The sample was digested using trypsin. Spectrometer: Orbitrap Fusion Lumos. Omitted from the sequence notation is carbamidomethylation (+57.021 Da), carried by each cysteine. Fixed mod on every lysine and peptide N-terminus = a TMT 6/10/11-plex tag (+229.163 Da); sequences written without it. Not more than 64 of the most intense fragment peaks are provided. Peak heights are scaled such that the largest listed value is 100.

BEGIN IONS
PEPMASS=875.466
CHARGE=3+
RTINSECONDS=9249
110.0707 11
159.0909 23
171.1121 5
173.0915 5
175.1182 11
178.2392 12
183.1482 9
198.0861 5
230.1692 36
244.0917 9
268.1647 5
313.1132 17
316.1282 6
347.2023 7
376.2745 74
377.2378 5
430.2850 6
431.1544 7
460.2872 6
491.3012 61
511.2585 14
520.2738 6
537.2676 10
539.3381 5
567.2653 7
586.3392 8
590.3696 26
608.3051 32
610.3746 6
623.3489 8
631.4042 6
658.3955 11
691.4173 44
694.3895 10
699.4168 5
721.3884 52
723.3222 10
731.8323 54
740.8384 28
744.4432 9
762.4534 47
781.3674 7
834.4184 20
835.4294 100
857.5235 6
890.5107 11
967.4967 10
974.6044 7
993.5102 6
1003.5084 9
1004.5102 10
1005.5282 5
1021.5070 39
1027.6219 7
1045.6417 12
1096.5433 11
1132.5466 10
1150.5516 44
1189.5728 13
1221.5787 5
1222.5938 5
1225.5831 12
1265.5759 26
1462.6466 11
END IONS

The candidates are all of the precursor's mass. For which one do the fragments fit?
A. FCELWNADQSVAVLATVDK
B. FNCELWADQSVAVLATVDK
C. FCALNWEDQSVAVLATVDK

C, namely FCALNWEDQSVAVLATVDK. The counts of b and y ions that match are 11 for A, 10 for B and 15 for C.

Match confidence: very high, 99%
Peak labels:
159.0909 imm(W)
171.1121 int. VA
173.0915 int. AT
230.1692 cleaved tag
244.0917 int. DQ
316.1282 int. WE
376.2745 y1
377.2378 b1
431.1544 int. WED
491.3012 y2
537.2676 b2
590.3696 y3
608.3051 b3
691.4173 y4
721.3884 b4
744.4432 y5-H2O
762.4534 y5
835.4294 b5
857.5235 y6-H2O
974.6044 y7
993.5102 a6
1003.5084 b6-H2O
1004.5102 b6-H2O iso1
1021.5070 b6
1027.6219 y8-H2O
1045.6417 y8
1132.5466 b7-H2O
1150.5516 b7
1265.5759 b8
1462.6466 b10-H2O